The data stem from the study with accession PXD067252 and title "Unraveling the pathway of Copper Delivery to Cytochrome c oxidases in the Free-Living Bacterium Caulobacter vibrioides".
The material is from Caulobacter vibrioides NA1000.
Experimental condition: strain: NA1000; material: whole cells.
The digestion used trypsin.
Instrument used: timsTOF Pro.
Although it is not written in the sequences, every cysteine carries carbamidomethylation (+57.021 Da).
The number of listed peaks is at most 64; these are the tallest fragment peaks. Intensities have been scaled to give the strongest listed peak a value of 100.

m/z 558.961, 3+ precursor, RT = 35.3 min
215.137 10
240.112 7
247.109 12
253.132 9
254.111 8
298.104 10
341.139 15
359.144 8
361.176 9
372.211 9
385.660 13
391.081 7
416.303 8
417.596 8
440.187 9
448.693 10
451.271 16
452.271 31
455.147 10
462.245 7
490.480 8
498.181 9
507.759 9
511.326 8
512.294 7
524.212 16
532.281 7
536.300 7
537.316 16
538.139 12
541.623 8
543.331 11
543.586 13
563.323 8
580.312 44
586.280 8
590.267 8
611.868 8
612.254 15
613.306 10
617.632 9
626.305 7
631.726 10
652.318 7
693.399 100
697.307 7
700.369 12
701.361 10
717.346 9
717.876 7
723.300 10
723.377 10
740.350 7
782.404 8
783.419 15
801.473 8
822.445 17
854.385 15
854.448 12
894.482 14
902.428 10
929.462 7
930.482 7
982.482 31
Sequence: LKPQDAEAEIEYLR [high, 90%]
Matched intensity: 28%
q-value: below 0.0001
Protein match: Uncharacterized protein (CCNA_00236, A0A0H3C339)
Ions assigned:
215.137 10 none
240.112 7 none
247.109 12 none
253.132 9 none
254.111 8 none
298.104 10 none
341.139 15 none
359.144 8 none
361.176 9 none
372.211 9 none
385.660 13 none
391.081 7 none
416.303 8 none
417.596 8 none
440.187 9 none
448.693 10 none
451.271 16 y3
452.271 31 none
455.147 10 none
462.245 7 none
490.480 8 none
498.181 9 none
507.759 9 none
511.326 8 none
512.294 7 none
524.212 16 none
532.281 7 none
536.300 7 none
537.316 16 none
538.139 12 none
541.623 8 none
543.331 11 none
543.586 13 none
563.323 8 none
580.312 44 y4
586.280 8 none
590.267 8 none
611.868 8 none
612.254 15 none
613.306 10 none
617.632 9 none
626.305 7 none
631.726 10 none
652.318 7 none
693.399 100 y5
697.307 7 none
700.369 12 none
701.361 10 none
717.346 9 y12²⁺
717.876 7 none
723.300 10 none
723.377 10 none
740.350 7 none
782.404 8 b7
783.419 15 none
801.473 8 none
822.445 17 y6
854.385 15 none
854.448 12 none
894.482 14 none
902.428 10 none
929.462 7 none
930.482 7 none
982.482 31 b9